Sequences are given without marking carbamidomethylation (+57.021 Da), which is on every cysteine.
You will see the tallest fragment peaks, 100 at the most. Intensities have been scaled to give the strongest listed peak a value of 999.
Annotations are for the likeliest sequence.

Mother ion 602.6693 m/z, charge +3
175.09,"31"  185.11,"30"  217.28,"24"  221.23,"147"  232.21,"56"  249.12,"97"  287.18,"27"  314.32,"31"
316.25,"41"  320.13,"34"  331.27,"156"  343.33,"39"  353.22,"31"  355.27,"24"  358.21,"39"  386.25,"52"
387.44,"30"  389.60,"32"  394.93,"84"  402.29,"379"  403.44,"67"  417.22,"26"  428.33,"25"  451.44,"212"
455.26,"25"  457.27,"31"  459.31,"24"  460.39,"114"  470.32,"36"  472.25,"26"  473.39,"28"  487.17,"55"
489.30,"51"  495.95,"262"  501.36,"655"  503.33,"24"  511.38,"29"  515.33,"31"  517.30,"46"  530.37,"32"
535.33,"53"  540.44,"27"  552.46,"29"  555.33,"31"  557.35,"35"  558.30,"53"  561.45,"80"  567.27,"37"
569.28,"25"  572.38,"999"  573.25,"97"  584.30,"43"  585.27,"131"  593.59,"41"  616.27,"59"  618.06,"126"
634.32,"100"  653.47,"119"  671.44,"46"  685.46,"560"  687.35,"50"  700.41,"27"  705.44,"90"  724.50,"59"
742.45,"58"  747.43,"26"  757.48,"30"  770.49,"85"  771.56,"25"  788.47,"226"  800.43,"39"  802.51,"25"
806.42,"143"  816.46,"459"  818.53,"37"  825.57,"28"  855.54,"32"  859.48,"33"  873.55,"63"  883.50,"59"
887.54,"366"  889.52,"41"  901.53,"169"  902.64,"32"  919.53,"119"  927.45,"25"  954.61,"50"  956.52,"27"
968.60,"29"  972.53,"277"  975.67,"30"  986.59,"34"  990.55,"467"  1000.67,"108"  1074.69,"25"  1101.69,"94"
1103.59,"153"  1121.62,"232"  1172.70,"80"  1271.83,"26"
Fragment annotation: 175.09 is y1, 232.21 is y2, 331.27 is y3, 402.29 is y4, 501.36 is y5, 572.38 is y6, 685.46 is y7, 816.46 is y8, 887.54 is y9, 1000.67 is y10, 1101.69 is y11, 1172.70 is y12, 1271.83 is y13, 700.41 is y14^2, 249.12 is b2, 320.13 is b3, 535.33 is b5, 634.32 is b6, 705.44 is b7, 806.42 is b8, 919.53 is b9, 460.39 is b9^2, 990.55 is b10, 495.95 is b10^2, 1121.62 is b11, 618.06 is b12^2, 653.47 is b13^2, 555.33 is y6-NH3, 770.49 is y16-H2O^2, 517.30 is b5-H2O, 687.35 is b7-H2O, 901.53 is b9-H2O, 451.44 is b9-H2O^2, 972.53 is b10-H2O, 1103.59 is b11-H2O, 221.23 is a2, 403.44 is y4+i, 573.25 is y6+i, 902.64 is b9-H2O+i
Call: TFASQVATLAMLAVAVGR
Estimated probability: 0.99
Modified residues: none
Molecular formula: C80H136N22O23S
Intensity explained: 74%
Bonds covered: 16 of 17
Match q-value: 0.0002
Precursor neutral mass: 1804.986 Da

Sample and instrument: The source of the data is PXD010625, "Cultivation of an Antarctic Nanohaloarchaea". Sample conditions: run type: fraction series; organism: Candidatus Nanohaloarchaeum antarcticus with Halorubrum lacusprofundi (enrichment co-culture); material: cells (whole cell protein extract); extract: SDS-PAGE gel slice, in-gel trypsin digest; fraction: gel slice 52-95 kDa. Proteolytic enzyme: trypsin. MS instrument: Orbitrap Fusion Lumos. Fragments were measured at unit resolution, so match them within 0.5 m/z.